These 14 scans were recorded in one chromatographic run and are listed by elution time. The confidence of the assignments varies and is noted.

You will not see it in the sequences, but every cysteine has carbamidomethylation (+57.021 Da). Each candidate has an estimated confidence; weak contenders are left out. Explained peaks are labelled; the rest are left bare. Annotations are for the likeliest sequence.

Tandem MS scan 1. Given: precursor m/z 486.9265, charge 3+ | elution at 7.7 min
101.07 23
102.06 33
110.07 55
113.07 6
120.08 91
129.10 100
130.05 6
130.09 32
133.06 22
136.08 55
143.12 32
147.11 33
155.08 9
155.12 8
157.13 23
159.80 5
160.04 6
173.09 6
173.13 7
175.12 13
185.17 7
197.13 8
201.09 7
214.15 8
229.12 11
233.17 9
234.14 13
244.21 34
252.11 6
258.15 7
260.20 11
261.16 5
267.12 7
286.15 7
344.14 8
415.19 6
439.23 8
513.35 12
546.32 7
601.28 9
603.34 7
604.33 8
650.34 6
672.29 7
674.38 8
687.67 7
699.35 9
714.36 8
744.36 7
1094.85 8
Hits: none found

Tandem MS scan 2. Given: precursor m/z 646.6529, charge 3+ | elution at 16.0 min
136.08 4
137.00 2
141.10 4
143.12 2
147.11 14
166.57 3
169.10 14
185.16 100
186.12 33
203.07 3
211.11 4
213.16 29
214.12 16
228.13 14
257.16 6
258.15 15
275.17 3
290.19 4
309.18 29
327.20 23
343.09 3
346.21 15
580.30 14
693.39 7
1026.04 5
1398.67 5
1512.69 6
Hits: no reliable match

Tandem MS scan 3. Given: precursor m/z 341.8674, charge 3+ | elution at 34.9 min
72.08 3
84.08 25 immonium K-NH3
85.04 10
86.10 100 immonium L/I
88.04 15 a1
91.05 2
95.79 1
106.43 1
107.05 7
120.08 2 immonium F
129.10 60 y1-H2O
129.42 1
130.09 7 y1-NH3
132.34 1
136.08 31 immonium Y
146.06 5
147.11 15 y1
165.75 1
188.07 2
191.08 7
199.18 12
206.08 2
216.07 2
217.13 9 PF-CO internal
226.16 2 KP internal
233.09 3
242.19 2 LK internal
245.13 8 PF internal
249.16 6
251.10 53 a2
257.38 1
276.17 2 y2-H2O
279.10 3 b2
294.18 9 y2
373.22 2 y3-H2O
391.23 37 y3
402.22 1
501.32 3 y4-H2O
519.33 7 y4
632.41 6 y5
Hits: {"DYILKPFK": 0.99}
Formula: C51H78N10O12
Precursor error: +0.3 ppm
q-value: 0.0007

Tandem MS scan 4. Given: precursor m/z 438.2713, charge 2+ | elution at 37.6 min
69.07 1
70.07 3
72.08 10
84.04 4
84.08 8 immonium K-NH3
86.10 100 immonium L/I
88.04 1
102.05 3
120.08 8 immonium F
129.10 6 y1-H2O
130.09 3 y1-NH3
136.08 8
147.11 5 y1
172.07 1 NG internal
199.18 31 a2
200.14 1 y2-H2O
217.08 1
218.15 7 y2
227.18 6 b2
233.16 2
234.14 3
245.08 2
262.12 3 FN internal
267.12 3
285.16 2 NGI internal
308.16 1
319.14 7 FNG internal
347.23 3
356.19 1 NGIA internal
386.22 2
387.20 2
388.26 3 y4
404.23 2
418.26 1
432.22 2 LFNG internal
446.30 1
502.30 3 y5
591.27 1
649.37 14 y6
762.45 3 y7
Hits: {"LLFNGIAK": 0.99}
Formula: C42H70N10O10
Precursor error: +0.5 ppm
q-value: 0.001
Protein: Lon protease (lon, P55995)

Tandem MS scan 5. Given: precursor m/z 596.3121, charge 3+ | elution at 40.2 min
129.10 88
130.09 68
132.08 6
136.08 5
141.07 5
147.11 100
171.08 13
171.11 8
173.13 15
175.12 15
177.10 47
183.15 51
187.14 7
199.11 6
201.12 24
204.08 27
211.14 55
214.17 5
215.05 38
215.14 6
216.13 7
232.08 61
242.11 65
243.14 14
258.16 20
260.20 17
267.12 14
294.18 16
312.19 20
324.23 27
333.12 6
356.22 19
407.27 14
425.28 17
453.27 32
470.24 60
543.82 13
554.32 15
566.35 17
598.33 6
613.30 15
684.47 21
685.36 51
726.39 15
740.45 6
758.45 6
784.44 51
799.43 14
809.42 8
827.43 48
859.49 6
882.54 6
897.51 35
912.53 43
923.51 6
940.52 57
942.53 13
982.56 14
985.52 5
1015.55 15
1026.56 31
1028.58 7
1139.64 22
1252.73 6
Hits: none found

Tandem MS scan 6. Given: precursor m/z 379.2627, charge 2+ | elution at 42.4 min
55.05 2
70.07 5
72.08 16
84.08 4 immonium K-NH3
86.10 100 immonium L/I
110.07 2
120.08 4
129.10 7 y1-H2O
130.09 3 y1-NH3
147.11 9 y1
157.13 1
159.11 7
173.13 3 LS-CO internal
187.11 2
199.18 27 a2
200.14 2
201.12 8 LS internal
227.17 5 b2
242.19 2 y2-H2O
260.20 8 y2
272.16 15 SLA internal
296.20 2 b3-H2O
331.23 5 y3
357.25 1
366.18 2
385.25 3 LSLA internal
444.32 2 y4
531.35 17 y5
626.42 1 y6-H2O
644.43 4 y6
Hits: {"LLSLALK": 0.70, "ILSLALK": 0.15, "ILSIALK": 0.15}

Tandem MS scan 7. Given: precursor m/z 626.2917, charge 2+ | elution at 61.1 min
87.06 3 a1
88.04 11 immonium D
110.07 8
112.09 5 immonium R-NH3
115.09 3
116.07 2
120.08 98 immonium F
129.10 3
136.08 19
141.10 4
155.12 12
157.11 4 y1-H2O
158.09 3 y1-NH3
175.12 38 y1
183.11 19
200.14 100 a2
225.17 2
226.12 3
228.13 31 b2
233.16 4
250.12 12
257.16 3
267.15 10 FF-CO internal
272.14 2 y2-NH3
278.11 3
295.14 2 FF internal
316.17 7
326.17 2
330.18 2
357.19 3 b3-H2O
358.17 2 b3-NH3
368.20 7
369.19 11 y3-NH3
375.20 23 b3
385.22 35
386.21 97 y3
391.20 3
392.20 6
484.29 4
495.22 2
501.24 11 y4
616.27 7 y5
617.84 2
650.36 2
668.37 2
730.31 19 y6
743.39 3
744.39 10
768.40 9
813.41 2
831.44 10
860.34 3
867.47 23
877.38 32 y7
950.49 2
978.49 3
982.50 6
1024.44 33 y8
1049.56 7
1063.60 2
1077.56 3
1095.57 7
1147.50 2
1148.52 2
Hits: {"NLFFNDDPNR": 0.99}
Formula: C55H78N16O18
Precursor error: +0.7 ppm
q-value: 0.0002

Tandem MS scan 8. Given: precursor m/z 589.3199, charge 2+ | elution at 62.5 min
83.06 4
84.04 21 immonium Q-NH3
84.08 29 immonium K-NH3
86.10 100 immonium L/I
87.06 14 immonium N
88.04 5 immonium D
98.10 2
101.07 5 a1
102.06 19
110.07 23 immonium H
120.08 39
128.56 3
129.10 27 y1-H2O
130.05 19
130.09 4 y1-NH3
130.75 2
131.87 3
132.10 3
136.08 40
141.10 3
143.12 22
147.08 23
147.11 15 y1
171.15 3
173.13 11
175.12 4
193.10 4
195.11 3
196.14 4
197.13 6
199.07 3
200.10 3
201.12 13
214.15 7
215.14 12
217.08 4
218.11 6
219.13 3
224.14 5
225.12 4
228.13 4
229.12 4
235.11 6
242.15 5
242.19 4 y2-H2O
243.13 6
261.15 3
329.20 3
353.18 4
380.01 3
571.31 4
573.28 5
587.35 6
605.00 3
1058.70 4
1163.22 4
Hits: {"QNHPKDTPIK": 0.60, "other": 0.40}

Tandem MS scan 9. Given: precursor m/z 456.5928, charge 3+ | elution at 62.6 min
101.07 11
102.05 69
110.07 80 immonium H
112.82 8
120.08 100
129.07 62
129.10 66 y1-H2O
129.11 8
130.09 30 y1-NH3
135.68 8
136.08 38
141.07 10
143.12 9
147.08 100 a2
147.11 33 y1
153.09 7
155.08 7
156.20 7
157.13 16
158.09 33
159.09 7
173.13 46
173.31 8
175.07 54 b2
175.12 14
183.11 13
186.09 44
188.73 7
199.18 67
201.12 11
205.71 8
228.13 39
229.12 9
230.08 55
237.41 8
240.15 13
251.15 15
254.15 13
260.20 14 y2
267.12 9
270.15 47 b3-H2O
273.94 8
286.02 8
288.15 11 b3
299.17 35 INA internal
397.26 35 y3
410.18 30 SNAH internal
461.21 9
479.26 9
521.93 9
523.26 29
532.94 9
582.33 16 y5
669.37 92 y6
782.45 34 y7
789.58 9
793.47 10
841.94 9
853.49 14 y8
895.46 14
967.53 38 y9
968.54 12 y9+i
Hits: {"SSLINALSNAHLK": 0.99}
Formula: C59H102N18O19
Precursor error: -0.2 ppm
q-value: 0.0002
Protein: Fe(2+) transporter FeoB (feoB, O25396)

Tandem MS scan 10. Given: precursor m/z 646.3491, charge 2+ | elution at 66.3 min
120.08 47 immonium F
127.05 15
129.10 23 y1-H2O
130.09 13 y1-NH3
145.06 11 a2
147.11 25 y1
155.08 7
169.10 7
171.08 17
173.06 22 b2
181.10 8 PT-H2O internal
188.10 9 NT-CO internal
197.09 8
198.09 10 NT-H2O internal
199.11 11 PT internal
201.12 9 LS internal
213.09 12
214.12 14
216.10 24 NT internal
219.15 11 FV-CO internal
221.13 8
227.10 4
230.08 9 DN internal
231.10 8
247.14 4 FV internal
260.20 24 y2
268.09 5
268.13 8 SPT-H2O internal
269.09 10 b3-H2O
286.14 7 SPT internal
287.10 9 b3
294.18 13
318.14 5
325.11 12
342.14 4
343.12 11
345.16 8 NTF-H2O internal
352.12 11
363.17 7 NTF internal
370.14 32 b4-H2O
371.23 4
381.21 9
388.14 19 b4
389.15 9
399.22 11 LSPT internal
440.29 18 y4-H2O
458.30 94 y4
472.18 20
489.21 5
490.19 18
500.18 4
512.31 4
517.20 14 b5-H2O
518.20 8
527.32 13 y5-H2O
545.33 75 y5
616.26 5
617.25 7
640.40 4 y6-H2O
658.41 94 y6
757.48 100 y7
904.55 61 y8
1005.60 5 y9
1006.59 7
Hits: {"GDNTFVLSPTLK": 0.99}
Formula: C58H94N14O19
Precursor error: +1.3 ppm
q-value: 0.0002

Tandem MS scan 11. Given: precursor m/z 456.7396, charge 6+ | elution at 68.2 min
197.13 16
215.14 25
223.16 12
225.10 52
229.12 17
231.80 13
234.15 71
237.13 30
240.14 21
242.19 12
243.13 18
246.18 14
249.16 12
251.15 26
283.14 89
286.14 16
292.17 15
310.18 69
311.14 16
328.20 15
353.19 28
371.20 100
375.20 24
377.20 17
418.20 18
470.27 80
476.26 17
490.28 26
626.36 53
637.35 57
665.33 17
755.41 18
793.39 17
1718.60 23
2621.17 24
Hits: none found

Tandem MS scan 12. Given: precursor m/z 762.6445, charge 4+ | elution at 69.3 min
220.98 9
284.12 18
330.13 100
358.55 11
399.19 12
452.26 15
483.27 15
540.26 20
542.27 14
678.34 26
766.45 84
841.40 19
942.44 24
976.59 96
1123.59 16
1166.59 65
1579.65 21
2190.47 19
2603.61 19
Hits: not identified

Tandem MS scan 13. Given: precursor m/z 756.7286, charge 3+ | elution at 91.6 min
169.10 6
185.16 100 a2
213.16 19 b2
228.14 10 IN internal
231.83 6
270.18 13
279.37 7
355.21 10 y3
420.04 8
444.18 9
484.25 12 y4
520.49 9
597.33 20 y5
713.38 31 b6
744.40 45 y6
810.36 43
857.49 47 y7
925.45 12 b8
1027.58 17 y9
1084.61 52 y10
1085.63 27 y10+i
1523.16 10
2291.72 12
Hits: {"VINKEEPDCVGGILFLEHAK": 0.99}
Formula: C101H162N26O31S
Precursor error: +0.9 ppm
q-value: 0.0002

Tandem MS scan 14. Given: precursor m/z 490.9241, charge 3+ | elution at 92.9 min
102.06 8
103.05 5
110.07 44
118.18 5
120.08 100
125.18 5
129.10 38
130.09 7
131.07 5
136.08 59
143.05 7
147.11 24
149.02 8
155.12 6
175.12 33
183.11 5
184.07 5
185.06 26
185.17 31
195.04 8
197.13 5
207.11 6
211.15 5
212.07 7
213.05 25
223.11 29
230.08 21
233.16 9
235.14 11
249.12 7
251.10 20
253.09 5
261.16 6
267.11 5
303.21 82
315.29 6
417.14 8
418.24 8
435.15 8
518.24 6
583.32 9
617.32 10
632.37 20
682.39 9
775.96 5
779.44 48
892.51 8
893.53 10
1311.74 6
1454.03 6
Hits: unidentified

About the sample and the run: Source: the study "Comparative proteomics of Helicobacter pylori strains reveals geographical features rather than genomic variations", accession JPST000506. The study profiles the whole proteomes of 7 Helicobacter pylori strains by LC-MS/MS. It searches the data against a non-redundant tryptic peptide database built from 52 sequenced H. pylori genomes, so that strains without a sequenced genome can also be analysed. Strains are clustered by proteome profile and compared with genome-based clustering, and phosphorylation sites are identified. Recorded for this sample: organism: Helicobacter pylori. Digestion protease: trypsin.